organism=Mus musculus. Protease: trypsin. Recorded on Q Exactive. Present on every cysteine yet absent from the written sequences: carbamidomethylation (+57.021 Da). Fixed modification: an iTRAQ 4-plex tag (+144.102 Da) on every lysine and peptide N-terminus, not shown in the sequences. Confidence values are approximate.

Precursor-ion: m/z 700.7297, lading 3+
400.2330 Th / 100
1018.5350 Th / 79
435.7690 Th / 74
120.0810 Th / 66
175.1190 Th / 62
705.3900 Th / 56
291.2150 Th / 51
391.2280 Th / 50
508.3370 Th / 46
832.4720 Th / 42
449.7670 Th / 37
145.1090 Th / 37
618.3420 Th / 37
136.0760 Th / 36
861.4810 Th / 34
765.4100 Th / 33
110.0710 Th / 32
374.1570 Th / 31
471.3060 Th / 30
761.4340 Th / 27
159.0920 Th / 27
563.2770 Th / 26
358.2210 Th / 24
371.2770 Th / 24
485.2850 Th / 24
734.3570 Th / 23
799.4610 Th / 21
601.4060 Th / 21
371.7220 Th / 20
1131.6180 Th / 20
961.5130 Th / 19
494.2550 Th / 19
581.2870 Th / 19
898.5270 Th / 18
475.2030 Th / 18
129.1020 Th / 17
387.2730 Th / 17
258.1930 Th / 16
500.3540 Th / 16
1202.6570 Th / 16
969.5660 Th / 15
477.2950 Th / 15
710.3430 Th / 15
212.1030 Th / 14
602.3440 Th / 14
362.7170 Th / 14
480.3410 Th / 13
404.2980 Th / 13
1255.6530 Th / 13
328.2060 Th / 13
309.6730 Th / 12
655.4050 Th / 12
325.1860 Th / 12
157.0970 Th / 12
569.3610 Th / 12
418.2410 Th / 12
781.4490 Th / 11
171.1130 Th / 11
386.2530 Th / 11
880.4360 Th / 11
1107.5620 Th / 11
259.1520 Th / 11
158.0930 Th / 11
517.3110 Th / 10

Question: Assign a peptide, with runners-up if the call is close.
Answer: LIHFSGVALGEACTIVLR
Est. probability: 99%

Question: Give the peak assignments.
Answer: y1 +R 175.1190 | y3 +VL 387.2730 | y4 +I 500.3540 | y5 +T 601.4060 | y6 +C 761.4340 | y7 +A 832.4720 | y8 +E 961.5130 | y9 +G 1018.5350 | y10 +L 1131.6180 | y11 +A 1202.6570 | b1 +L 258.1930 | b2 +I 371.2770 | b3 +H 508.3370 | b4 +F 655.4050 | b4++ 328.2060 | b5++ +S 371.7220 | b6 +G 799.4610 | b6++ 400.2330 | b7 +V 898.5270 | b7++ 449.7670 | b8 +A 969.5660 | b8++ 485.2850 | y1-NH3 158.0930 | b5-H2O++ 362.7170 | b6-H2O 781.4490 | b6-H2O++ 391.2280 | a3 480.3410 | internal GV-CO 129.1020 | internal GV 157.0970 | internal VA 171.1130 | Imm-H 110.0710 | Imm-F 120.0810 | cleaved tag 145.1090

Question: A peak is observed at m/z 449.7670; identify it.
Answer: The ion at m/z 449.7670 is b7++, corresponding to the first 7 residues (LIHFSGV), charge 2+.